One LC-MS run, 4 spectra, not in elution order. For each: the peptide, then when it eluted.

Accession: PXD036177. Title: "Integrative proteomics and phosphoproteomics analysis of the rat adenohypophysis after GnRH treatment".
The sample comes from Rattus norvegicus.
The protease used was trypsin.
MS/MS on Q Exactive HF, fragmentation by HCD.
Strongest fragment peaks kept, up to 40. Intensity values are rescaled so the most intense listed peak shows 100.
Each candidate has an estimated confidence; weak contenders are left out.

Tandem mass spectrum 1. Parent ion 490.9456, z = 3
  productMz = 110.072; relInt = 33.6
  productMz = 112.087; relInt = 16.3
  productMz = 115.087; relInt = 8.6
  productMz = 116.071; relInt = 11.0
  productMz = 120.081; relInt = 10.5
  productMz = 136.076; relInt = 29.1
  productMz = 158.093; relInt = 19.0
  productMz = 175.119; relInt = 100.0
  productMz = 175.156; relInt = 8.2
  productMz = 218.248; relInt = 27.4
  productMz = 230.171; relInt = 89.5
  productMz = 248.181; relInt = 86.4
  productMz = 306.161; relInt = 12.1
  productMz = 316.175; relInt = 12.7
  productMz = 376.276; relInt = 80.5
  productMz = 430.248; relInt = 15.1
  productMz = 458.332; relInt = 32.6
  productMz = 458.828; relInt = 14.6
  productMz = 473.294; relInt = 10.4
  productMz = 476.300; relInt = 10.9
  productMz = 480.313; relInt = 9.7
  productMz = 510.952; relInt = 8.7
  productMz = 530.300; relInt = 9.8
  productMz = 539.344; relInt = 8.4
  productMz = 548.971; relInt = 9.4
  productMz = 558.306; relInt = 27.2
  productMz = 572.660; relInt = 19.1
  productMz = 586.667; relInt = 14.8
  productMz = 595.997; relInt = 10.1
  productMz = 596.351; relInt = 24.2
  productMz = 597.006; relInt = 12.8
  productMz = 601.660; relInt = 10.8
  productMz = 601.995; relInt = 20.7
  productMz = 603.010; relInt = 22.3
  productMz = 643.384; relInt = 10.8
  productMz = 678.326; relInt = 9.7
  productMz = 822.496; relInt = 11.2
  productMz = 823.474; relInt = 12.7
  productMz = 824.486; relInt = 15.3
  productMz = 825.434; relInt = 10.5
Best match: [TMT6plex]-YHTMLGYK[TMT6plex] [strong]
Identified fragments:
  productMz = 110.072; relInt = 33.6; ion = immonium H
  productMz = 112.087; relInt = 16.3; ion = n/a
  productMz = 115.087; relInt = 8.6; ion = n/a
  productMz = 116.071; relInt = 11.0; ion = n/a
  productMz = 120.081; relInt = 10.5; ion = n/a
  productMz = 136.076; relInt = 29.1; ion = immonium Y
  productMz = 158.093; relInt = 19.0; ion = n/a
  productMz = 175.119; relInt = 100.0; ion = n/a
  productMz = 175.156; relInt = 8.2; ion = n/a
  productMz = 218.248; relInt = 27.4; ion = n/a
  productMz = 230.171; relInt = 89.5; ion = whole tag
  productMz = 248.181; relInt = 86.4; ion = n/a
  productMz = 306.161; relInt = 12.1; ion = n/a
  productMz = 316.175; relInt = 12.7; ion = b3++
  productMz = 376.276; relInt = 80.5; ion = y1
  productMz = 430.248; relInt = 15.1; ion = n/a
  productMz = 458.332; relInt = 32.6; ion = n/a
  productMz = 458.828; relInt = 14.6; ion = n/a
  productMz = 473.294; relInt = 10.4; ion = n/a
  productMz = 476.300; relInt = 10.9; ion = n/a
  productMz = 480.313; relInt = 9.7; ion = n/a
  productMz = 510.952; relInt = 8.7; ion = n/a
  productMz = 530.300; relInt = 9.8; ion = b2
  productMz = 539.344; relInt = 8.4; ion = y2
  productMz = 548.971; relInt = 9.4; ion = n/a
  productMz = 558.306; relInt = 27.2; ion = n/a
  productMz = 572.660; relInt = 19.1; ion = n/a
  productMz = 586.667; relInt = 14.8; ion = n/a
  productMz = 595.997; relInt = 10.1; ion = n/a
  productMz = 596.351; relInt = 24.2; ion = y3
  productMz = 597.006; relInt = 12.8; ion = n/a
  productMz = 601.660; relInt = 10.8; ion = n/a
  productMz = 601.995; relInt = 20.7; ion = n/a
  productMz = 603.010; relInt = 22.3; ion = n/a
  productMz = 643.384; relInt = 10.8; ion = n/a
  productMz = 678.326; relInt = 9.7; ion = n/a
  productMz = 822.496; relInt = 11.2; ion = n/a
  productMz = 823.474; relInt = 12.7; ion = y5-NH3
  productMz = 824.486; relInt = 15.3; ion = n/a
  productMz = 825.434; relInt = 10.5; ion = n/a
RT (min): 28.7

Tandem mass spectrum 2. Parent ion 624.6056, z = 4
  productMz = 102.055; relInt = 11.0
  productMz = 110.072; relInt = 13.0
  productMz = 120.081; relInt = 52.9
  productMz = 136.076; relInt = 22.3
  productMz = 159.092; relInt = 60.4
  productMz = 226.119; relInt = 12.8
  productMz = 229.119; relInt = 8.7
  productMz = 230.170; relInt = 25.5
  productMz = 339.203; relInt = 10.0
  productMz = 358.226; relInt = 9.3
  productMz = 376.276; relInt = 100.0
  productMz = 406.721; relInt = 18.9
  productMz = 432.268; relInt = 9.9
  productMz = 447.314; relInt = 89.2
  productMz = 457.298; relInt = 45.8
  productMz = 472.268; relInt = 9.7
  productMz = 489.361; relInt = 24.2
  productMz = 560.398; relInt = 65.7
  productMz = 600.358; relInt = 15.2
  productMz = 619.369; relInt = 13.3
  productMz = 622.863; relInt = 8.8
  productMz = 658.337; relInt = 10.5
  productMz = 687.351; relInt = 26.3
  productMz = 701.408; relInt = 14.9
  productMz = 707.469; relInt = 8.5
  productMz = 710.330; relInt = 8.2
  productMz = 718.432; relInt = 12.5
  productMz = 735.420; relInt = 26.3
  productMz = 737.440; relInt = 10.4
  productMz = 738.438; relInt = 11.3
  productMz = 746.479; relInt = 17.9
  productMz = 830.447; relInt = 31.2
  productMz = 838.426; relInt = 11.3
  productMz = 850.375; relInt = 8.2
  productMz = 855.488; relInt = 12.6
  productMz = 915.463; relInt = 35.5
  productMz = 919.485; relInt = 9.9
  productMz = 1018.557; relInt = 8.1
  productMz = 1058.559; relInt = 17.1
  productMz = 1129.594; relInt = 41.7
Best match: [TMT6plex]-GAVPPSIQDLTDHDLFAIK[TMT6plex] [very strong]
Identified fragments:
  productMz = 102.055; relInt = 11.0; ion = n/a
  productMz = 110.072; relInt = 13.0; ion = immonium H
  productMz = 120.081; relInt = 52.9; ion = immonium F
  productMz = 136.076; relInt = 22.3; ion = n/a
  productMz = 159.092; relInt = 60.4; ion = n/a
  productMz = 226.119; relInt = 12.8; ion = n/a
  productMz = 229.119; relInt = 8.7; ion = n/a
  productMz = 230.170; relInt = 25.5; ion = whole tag
  productMz = 339.203; relInt = 10.0; ion = n/a
  productMz = 358.226; relInt = 9.3; ion = b2
  productMz = 376.276; relInt = 100.0; ion = y1
  productMz = 406.721; relInt = 18.9; ion = n/a
  productMz = 432.268; relInt = 9.9; ion = n/a
  productMz = 447.314; relInt = 89.2; ion = n/a
  productMz = 457.298; relInt = 45.8; ion = b3
  productMz = 472.268; relInt = 9.7; ion = n/a
  productMz = 489.361; relInt = 24.2; ion = y2
  productMz = 560.398; relInt = 65.7; ion = y3
  productMz = 600.358; relInt = 15.2; ion = n/a
  productMz = 619.369; relInt = 13.3; ion = n/a
  productMz = 622.863; relInt = 8.8; ion = n/a
  productMz = 658.337; relInt = 10.5; ion = n/a
  productMz = 687.351; relInt = 26.3; ion = n/a
  productMz = 701.408; relInt = 14.9; ion = y10++
  productMz = 707.469; relInt = 8.5; ion = y4
  productMz = 710.330; relInt = 8.2; ion = n/a
  productMz = 718.432; relInt = 12.5; ion = n/a
  productMz = 735.420; relInt = 26.3; ion = n/a
  productMz = 737.440; relInt = 10.4; ion = n/a
  productMz = 738.438; relInt = 11.3; ion = b6
  productMz = 746.479; relInt = 17.9; ion = n/a
  productMz = 830.447; relInt = 31.2; ion = n/a
  productMz = 838.426; relInt = 11.3; ion = b14++
  productMz = 850.375; relInt = 8.2; ion = n/a
  productMz = 855.488; relInt = 12.6; ion = n/a
  productMz = 915.463; relInt = 35.5; ion = n/a
  productMz = 919.485; relInt = 9.9; ion = n/a
  productMz = 1018.557; relInt = 8.1; ion = n/a
  productMz = 1058.559; relInt = 17.1; ion = n/a
  productMz = 1129.594; relInt = 41.7; ion = n/a
RT (min): 49.4

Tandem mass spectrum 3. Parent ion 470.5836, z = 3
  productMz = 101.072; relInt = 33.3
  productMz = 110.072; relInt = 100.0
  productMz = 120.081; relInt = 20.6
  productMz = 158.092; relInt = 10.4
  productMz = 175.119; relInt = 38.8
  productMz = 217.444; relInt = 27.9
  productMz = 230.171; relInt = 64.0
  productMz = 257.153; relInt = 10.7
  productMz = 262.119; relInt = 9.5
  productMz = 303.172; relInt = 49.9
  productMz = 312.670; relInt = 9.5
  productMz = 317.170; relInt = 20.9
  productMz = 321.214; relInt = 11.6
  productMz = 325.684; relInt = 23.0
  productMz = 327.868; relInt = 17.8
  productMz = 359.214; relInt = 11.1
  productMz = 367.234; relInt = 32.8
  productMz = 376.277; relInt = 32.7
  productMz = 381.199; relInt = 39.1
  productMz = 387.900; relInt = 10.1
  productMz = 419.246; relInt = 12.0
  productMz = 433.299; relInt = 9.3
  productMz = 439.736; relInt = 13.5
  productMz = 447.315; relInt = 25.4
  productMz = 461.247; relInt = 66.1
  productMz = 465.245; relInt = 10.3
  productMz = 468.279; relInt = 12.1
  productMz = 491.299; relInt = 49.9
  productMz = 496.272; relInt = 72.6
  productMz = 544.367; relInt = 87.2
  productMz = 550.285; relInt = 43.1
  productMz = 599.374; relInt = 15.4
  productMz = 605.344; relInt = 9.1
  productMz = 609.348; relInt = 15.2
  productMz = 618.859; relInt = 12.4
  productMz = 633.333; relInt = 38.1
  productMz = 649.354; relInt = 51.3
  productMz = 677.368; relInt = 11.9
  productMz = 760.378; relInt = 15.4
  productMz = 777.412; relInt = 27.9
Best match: [TMT6plex]-HEHQVMLMR [very strong]
Identified fragments:
  productMz = 101.072; relInt = 33.3; ion = immonium Q
  productMz = 110.072; relInt = 100.0; ion = immonium H
  productMz = 120.081; relInt = 20.6; ion = n/a
  productMz = 158.092; relInt = 10.4; ion = y1-NH3
  productMz = 175.119; relInt = 38.8; ion = y1
  productMz = 217.444; relInt = 27.9; ion = n/a
  productMz = 230.171; relInt = 64.0; ion = whole tag
  productMz = 257.153; relInt = 10.7; ion = n/a
  productMz = 262.119; relInt = 9.5; ion = n/a
  productMz = 303.172; relInt = 49.9; ion = n/a
  productMz = 312.670; relInt = 9.5; ion = n/a
  productMz = 317.170; relInt = 20.9; ion = b3++
  productMz = 321.214; relInt = 11.6; ion = n/a
  productMz = 325.684; relInt = 23.0; ion = n/a
  productMz = 327.868; relInt = 17.8; ion = n/a
  productMz = 359.214; relInt = 11.1; ion = n/a
  productMz = 367.234; relInt = 32.8; ion = b1
  productMz = 376.277; relInt = 32.7; ion = n/a
  productMz = 381.199; relInt = 39.1; ion = b4++
  productMz = 387.900; relInt = 10.1; ion = n/a
  productMz = 419.246; relInt = 12.0; ion = y3
  productMz = 433.299; relInt = 9.3; ion = n/a
  productMz = 439.736; relInt = 13.5; ion = n/a
  productMz = 447.315; relInt = 25.4; ion = n/a
  productMz = 461.247; relInt = 66.1; ion = n/a
  productMz = 465.245; relInt = 10.3; ion = n/a
  productMz = 468.279; relInt = 12.1; ion = a2
  productMz = 491.299; relInt = 49.9; ion = n/a
  productMz = 496.272; relInt = 72.6; ion = b2
  productMz = 544.367; relInt = 87.2; ion = n/a
  productMz = 550.285; relInt = 43.1; ion = y4
  productMz = 599.374; relInt = 15.4; ion = n/a
  productMz = 605.344; relInt = 9.1; ion = n/a
  productMz = 609.348; relInt = 15.2; ion = n/a
  productMz = 618.859; relInt = 12.4; ion = n/a
  productMz = 633.333; relInt = 38.1; ion = b3
  productMz = 649.354; relInt = 51.3; ion = y5
  productMz = 677.368; relInt = 11.9; ion = n/a
  productMz = 760.378; relInt = 15.4; ion = n/a
  productMz = 777.412; relInt = 27.9; ion = y6
RT (min): 15.0

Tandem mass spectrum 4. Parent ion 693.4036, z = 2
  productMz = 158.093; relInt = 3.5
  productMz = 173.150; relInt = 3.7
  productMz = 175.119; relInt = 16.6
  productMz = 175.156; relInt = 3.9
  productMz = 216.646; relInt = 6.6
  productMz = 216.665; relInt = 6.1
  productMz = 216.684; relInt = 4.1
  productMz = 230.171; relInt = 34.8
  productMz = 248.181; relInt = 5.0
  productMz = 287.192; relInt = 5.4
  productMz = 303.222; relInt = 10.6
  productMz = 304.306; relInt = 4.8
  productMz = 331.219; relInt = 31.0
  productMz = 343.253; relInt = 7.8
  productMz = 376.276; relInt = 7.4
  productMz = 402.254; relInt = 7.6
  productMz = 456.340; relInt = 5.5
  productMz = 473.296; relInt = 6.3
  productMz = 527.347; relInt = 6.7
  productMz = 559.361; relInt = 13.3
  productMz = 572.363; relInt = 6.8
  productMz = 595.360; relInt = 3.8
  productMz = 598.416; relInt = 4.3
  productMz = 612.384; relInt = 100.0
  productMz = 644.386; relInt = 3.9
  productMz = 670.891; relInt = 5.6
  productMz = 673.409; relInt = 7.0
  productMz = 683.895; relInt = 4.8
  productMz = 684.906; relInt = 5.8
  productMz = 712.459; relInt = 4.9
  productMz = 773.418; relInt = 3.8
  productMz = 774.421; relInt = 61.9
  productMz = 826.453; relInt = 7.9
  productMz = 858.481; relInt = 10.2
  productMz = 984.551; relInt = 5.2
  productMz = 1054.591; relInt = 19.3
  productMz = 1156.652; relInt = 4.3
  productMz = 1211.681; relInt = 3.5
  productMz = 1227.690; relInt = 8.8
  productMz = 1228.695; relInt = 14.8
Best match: [TMT6plex]-TAAVSDPINLR [very strong]
Identified fragments:
  productMz = 158.093; relInt = 3.5; ion = y1-NH3
  productMz = 173.150; relInt = 3.7; ion = n/a
  productMz = 175.119; relInt = 16.6; ion = y1
  productMz = 175.156; relInt = 3.9; ion = n/a
  productMz = 216.646; relInt = 6.6; ion = n/a
  productMz = 216.665; relInt = 6.1; ion = n/a
  productMz = 216.684; relInt = 4.1; ion = n/a
  productMz = 230.171; relInt = 34.8; ion = whole tag
  productMz = 248.181; relInt = 5.0; ion = n/a
  productMz = 287.192; relInt = 5.4; ion = n/a
  productMz = 303.222; relInt = 10.6; ion = a1
  productMz = 304.306; relInt = 4.8; ion = n/a
  productMz = 331.219; relInt = 31.0; ion = b1
  productMz = 343.253; relInt = 7.8; ion = n/a
  productMz = 376.276; relInt = 7.4; ion = n/a
  productMz = 402.254; relInt = 7.6; ion = b2
  productMz = 456.340; relInt = 5.5; ion = n/a
  productMz = 473.296; relInt = 6.3; ion = b3
  productMz = 527.347; relInt = 6.7; ion = n/a
  productMz = 559.361; relInt = 13.3; ion = n/a
  productMz = 572.363; relInt = 6.8; ion = b4
  productMz = 595.360; relInt = 3.8; ion = y5-NH3
  productMz = 598.416; relInt = 4.3; ion = n/a
  productMz = 612.384; relInt = 100.0; ion = y5
  productMz = 644.386; relInt = 3.9; ion = n/a
  productMz = 670.891; relInt = 5.6; ion = n/a
  productMz = 673.409; relInt = 7.0; ion = n/a
  productMz = 683.895; relInt = 4.8; ion = n/a
  productMz = 684.906; relInt = 5.8; ion = n/a
  productMz = 712.459; relInt = 4.9; ion = n/a
  productMz = 773.418; relInt = 3.8; ion = n/a
  productMz = 774.421; relInt = 61.9; ion = b6
  productMz = 826.453; relInt = 7.9; ion = n/a
  productMz = 858.481; relInt = 10.2; ion = n/a
  productMz = 984.551; relInt = 5.2; ion = b8
  productMz = 1054.591; relInt = 19.3; ion = n/a
  productMz = 1156.652; relInt = 4.3; ion = n/a
  productMz = 1211.681; relInt = 3.5; ion = b10
  productMz = 1227.690; relInt = 8.8; ion = n/a
  productMz = 1228.695; relInt = 14.8; ion = n/a
RT (min): 33.7